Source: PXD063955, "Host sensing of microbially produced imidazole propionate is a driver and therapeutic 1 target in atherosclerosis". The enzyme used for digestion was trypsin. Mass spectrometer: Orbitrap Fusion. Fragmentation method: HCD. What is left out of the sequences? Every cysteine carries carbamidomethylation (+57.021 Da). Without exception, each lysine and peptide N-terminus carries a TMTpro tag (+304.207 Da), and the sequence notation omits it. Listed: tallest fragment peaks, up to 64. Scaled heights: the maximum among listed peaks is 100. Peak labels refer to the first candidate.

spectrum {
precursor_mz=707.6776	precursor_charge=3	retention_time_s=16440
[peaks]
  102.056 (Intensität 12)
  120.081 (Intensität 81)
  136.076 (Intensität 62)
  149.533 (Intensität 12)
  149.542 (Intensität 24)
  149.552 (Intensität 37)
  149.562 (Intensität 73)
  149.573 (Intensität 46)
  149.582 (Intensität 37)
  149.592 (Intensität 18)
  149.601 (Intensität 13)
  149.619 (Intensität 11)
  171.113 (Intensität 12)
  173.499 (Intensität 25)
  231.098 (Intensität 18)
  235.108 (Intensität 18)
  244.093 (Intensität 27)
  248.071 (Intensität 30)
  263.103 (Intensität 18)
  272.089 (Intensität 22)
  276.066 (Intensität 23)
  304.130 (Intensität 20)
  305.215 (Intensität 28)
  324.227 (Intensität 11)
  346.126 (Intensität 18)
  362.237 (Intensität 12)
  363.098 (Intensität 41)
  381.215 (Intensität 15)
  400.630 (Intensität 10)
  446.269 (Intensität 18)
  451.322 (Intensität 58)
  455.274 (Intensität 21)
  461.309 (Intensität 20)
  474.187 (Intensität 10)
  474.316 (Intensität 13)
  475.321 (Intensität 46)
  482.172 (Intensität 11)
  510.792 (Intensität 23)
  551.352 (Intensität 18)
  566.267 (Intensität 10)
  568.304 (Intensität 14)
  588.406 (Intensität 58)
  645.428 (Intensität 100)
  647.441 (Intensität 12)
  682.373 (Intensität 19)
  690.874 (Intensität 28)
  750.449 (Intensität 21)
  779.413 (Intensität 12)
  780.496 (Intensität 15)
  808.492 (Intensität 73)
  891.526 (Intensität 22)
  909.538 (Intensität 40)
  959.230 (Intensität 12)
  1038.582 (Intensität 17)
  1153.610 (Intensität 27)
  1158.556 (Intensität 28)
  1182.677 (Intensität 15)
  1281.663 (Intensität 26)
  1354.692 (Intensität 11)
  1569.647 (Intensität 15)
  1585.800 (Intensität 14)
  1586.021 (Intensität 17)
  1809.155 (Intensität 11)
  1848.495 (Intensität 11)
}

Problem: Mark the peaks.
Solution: {"b1": 362.237, "b2": 475.321, "b3": 588.406, "b4": 645.428, "b5": 808.492, "b6": 909.538, "b7": 1038.582, "b8": 1153.610, "b9": 1281.663, "y2-NH3": 263.103, "b6-H2O": 891.526, "a5": 780.496, "int. TED": 346.126, "int. SCD": 363.098, "int. TEDQ": 474.187, "E immonium": 102.056, "F immonium": 120.081, "Y immonium": 136.076, "tag ion": 305.215}

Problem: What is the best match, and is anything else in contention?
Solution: GILGYTEDQVVSCDFN (prob. 0.99)